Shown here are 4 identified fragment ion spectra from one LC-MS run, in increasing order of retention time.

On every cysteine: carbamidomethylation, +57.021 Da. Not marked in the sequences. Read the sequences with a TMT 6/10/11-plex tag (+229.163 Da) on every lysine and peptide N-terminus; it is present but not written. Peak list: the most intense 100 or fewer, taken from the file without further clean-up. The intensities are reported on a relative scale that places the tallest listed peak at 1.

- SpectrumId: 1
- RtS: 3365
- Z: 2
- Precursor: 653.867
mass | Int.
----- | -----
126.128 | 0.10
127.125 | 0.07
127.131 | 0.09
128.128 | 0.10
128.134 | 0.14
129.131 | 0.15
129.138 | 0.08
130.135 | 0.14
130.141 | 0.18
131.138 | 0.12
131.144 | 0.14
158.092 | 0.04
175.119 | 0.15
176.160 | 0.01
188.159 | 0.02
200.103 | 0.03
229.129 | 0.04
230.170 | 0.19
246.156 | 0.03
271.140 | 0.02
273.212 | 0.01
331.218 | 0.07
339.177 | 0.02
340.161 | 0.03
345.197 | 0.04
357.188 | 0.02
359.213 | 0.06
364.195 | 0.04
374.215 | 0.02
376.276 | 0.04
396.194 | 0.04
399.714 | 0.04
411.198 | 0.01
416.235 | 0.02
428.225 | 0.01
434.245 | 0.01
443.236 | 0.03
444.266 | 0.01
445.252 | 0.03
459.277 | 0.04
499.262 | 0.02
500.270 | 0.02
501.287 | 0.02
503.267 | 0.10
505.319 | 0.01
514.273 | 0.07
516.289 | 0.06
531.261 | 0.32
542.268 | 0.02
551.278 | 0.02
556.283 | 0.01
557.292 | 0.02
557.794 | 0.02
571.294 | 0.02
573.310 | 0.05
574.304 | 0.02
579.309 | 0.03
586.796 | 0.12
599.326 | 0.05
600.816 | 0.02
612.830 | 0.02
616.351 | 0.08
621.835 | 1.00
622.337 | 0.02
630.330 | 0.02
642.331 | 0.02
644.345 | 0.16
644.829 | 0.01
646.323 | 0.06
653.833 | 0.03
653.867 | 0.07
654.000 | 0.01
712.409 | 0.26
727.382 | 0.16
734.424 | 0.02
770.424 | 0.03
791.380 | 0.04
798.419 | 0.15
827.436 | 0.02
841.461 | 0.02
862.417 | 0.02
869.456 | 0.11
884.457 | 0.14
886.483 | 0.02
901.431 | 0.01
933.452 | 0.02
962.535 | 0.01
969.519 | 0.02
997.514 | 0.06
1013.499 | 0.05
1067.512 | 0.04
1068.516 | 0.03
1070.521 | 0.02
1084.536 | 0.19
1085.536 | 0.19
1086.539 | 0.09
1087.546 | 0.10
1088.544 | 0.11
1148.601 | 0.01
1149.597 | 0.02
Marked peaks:
376.276,y1 +K
505.319,y2 +E
734.424,y5 +GTA
962.535,y7 +VE
345.197,b1 +D
444.266,b2 +V
573.310,b3 +E
630.330,b4 +G
653.867,precursor 2+
230.170,intact tag
126.128,reporter ion
127.125,reporter ion
127.131,reporter ion
128.128,reporter ion
128.134,reporter ion
129.131,reporter ion
129.138,reporter ion
130.135,reporter ion
130.141,reporter ion
131.138,reporter ion
131.144,reporter ion
Plausible peptides:
#1 DVEGTAEK (0.90)
PTMs: only the fixed ones | Cleavages seen: 6 of 7 | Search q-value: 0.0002 | Precursor neutral mass: 1305.719 Da | Stretches of unproven order: T5-A6
Probably mixed in: EGDLM[Oxidation]AAQAR, charge 2, m/z 653.84; its peaks: y1 175.119, y2 246.156, y3 374.215, b2 416.235, y4 445.252, y5 516.289, b3 531.261, b4 644.345, b5 791.380, b6 862.417, b7 933.452

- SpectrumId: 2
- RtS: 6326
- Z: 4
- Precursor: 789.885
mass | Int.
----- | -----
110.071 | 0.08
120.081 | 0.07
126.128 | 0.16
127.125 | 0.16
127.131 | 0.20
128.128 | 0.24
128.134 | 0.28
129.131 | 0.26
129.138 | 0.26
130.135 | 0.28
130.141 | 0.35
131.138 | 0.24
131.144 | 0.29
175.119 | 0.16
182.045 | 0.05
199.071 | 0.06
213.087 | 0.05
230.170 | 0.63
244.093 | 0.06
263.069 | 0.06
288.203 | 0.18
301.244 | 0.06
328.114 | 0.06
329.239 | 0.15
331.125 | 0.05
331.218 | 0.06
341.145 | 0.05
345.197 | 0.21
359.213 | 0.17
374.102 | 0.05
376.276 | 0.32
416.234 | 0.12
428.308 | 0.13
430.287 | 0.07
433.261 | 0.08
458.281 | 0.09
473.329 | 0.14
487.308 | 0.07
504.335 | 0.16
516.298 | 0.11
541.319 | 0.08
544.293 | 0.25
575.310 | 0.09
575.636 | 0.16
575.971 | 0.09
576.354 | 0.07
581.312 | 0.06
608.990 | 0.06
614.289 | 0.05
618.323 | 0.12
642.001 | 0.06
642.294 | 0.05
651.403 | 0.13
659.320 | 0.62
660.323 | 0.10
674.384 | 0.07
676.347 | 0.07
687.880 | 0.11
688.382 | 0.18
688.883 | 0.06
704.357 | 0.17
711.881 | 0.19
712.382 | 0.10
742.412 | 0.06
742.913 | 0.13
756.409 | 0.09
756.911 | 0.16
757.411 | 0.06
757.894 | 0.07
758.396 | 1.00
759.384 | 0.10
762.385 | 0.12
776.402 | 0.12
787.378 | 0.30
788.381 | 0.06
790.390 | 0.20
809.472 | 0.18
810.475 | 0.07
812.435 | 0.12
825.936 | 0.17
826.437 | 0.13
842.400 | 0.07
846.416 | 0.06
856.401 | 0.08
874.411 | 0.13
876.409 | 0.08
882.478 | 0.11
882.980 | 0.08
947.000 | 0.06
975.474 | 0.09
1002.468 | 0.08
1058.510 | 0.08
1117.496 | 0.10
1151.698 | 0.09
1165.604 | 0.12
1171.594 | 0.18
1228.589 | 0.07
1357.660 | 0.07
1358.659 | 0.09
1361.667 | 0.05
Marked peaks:
376.276,y1 +K
504.335,y2 +Q
651.403,y3 +F
809.472,y5 +GT
1165.604,y9
711.881,y11 2+ +TR
776.402,y12 2+ +E
825.936,y13 2+ +V
882.478,y14 2+ +L
947.000,y15 2+ +E
359.213,b1 +E
416.234,b2 +G
544.293,b3 +Q
659.320,b4 +D
787.378,b5 +Q
874.411,b6 +S
1002.468,b7 +Q
1117.496,b8 +D
487.308,y2-NH3
642.294,b4-NH3
856.401,b6-H2O
331.218,a1
516.298,a3
759.384,a5
846.416,a6
331.125,int(DQS)
120.081,Imm-F
230.170,intact tag
126.128,reporter ion
127.125,reporter ion
127.131,reporter ion
128.128,reporter ion
128.134,reporter ion
129.131,reporter ion
129.138,reporter ion
130.135,reporter ion
130.141,reporter ion
131.138,reporter ion
131.144,reporter ion
660.323,b4 isotope
712.382,y11 2+ isotope
788.381,b5 isotope
810.475,y5 isotope
826.437,y13 2+ isotope
882.980,y14 2+ isotope
Plausible peptides:
#1 EGQDQSQDM[Oxidation]ELVETRPSGDGTFQK (0.99)
PTMs: oxidation on M9 | Cleavages seen: 18 of 23 | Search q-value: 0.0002 | From protein: MHC class I antigen (SLA-2, A0A7R8RIF5) | Precursor neutral mass: 3155.511 Da | Stretches of unproven order: T14-R15, P16-D19, G20-T21

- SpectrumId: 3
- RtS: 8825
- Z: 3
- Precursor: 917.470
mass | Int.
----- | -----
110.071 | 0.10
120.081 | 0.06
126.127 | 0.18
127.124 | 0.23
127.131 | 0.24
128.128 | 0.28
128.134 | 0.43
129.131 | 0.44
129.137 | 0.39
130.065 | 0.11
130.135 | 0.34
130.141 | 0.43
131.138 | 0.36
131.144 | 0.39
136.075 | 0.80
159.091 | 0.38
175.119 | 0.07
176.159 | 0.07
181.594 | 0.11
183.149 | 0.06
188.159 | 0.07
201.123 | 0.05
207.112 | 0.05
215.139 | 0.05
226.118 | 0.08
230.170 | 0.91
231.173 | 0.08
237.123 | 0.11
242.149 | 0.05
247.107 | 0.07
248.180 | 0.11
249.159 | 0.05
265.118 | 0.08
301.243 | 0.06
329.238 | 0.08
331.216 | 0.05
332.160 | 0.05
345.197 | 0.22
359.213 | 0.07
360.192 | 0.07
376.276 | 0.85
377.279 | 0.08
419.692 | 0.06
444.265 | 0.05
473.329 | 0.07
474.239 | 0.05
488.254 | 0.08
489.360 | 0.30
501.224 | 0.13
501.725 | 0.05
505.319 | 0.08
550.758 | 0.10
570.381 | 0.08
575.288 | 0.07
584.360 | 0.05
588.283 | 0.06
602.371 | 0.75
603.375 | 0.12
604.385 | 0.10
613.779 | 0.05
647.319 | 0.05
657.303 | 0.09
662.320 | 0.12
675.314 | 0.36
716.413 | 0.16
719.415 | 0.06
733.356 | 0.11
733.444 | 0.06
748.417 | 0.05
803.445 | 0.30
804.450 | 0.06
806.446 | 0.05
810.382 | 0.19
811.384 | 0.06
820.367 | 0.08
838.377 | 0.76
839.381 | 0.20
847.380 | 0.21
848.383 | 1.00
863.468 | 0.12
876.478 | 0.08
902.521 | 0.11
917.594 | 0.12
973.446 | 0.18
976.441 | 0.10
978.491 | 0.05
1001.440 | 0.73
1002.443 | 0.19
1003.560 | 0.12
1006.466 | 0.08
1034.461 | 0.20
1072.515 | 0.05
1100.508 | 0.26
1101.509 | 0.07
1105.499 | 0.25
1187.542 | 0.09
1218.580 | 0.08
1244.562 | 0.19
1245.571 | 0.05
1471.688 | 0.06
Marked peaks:
376.276,y1 +K
505.319,y2 +E
602.371,y3 +P
716.413,y4 +N
803.445,y5 +S
902.521,y6 +V
1003.560,y7 +T
345.197,b1 +D
474.239,b2 +E
588.283,b3 +N
675.314,b4 +S
838.377,b5 +Y
1001.440,b6 +Y
1100.508,b7 +V
1187.542,b8 +S
1244.562,b9 +G
1471.688,b12 +VGA
584.360,y3-H2O
657.303,b4-H2O
820.367,b5-H2O
647.319,a4
810.382,a5
973.446,a6
1072.515,a7
201.123,int(TV)
215.139,int(LT)
136.075,Imm-Y
230.170,intact tag
126.127,reporter ion
127.124,reporter ion
127.131,reporter ion
128.128,reporter ion
128.134,reporter ion
129.131,reporter ion
129.137,reporter ion
130.135,reporter ion
130.141,reporter ion
131.138,reporter ion
131.144,reporter ion
231.173,intact tag isotope
377.279,y1 isotope
603.375,y3 isotope
804.450,y5 isotope
811.384,a5 isotope
839.381,b5 isotope
1002.443,b6 isotope
1101.509,b7 isotope
1245.571,b9 isotope
Plausible peptides:
#1 DENSYYVSGVGAYLTVSNPEK (0.99)
PTMs: only the fixed ones | Cleavages seen: 17 of 20 | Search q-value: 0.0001 | Precursor neutral mass: 2749.388 Da | Stretches of unproven order: V10-A12, Y13-L14
Probably mixed in: EESSADWALYTYEDGSDDLK, charge 3, m/z 918.10; its peaks: b2 488.254, y2 489.360, b3 575.288, y3 604.385, b4 662.320, y4 719.415, b5 733.356, y5 806.446, b6 848.383, y6 863.468, y7 978.491, b7 1034.461, b8 1105.499, b9 1218.580

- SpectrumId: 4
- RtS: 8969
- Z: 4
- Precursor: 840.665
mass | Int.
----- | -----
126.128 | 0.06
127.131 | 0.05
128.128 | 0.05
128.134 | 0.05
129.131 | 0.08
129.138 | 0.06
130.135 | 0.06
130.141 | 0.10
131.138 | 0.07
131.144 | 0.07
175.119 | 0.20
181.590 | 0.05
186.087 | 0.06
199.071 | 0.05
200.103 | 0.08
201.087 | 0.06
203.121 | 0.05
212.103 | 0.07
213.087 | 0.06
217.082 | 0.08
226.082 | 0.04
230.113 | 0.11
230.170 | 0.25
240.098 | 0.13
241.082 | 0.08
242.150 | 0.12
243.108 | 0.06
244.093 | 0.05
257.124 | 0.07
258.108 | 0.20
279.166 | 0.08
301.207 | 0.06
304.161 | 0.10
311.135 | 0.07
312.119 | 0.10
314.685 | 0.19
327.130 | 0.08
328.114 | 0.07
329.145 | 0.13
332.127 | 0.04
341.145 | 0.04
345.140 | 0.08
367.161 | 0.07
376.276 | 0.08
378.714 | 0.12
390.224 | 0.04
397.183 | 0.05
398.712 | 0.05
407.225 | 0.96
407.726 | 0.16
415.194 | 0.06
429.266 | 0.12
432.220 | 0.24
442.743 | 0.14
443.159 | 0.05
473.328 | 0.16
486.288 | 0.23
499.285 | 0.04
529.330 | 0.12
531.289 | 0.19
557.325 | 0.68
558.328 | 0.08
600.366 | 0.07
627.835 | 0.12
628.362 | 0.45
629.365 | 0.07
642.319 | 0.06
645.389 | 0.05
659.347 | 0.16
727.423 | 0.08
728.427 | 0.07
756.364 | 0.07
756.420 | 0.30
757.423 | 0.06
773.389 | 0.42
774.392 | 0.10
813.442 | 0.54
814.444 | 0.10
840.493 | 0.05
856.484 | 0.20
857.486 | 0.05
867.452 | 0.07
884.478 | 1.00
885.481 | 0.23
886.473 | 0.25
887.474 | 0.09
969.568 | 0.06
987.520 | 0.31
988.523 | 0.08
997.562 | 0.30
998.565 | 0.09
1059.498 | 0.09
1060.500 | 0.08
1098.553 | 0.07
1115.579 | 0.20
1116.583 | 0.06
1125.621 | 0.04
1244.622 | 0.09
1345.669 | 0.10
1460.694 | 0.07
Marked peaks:
175.119,y1 +R
304.161,y2 +E
432.220,y3 +Q
531.289,y4 +V
659.347,y5 +Q
773.389,y6 +N
886.473,y7 +L
987.520,y8 +T
1115.579,y9 +Q
1244.622,y10 +E
1345.669,y11 +T
1460.694,y12 +D
301.207,b1 +A
429.266,b2 +Q
486.288,b3 +G
557.325,b4 +A
628.362,b5 +A
756.420,b6 +Q
813.442,b7 +G
884.478,b8 +A
997.562,b9 +I
1125.621,b10 +Q
415.194,y3-NH3
642.319,y5-NH3
756.364,y6-NH3
1098.553,y9-NH3
867.452,b8-NH3
529.330,a4
600.366,a5
728.427,a6
856.484,a8
969.568,a9
186.087,int(QG)
199.071,int(DT-H2O)
200.103,int(AQ)
201.087,int(EA)
212.103,int(TQ-H2O)
217.082,int(DT)
230.113,int(TQ)
240.098,int(QE-H2O)
242.150,int(IQ)
243.108,int(NQ)
244.093,int(QD)
257.124,int(QGA)
258.108,int(QE)
311.135,int(QEA-H2O)
327.130,int(DTQ-H2O)
329.145,int(QEA)
332.127,int(EAM)
345.140,int(DTQ)
230.170,intact tag
126.128,reporter ion
127.131,reporter ion
128.128,reporter ion
128.134,reporter ion
129.131,reporter ion
129.138,reporter ion
130.135,reporter ion
130.141,reporter ion
131.138,reporter ion
131.144,reporter ion
558.328,b4 isotope
629.365,b5 isotope
757.423,b6 isotope
774.392,y6 isotope
814.444,b7 isotope
857.486,a8 isotope
885.481,b8 isotope
887.474,y7 isotope
988.523,y8 isotope
998.565,b9 isotope
1116.583,y9 isotope
Plausible peptides:
#1 AQGAAQGAIQEAMVDTQDTEQTLNQVQER (0.99)
PTMs: only the fixed ones | Cleavages seen: 22 of 28 | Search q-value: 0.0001 | Precursor neutral mass: 3358.631 Da | Stretches of unproven order: E11-Q17

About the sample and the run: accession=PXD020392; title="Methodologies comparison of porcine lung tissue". The sample comes from Sus scrofa domesticus. The study compares lung proteomes of control pigs and pigs that breathed hydrogen sulfide, using this as a test case for MS2, SPS-MS3 and real-time-search MS3 acquisition of TMT-labelled peptides. All conditions are pooled in one TMT 11-plex, so each run holds a mix of control and H2S samples and differs only in acquisition method. Conditions of this sample: material: lung tissue; tmt mix: control and hydrogen sulfide inhalation lung samples; fraction: fraction 4. enzyme=trypsin. Spectra from Orbitrap Fusion Lumos, fragmentation method HCD.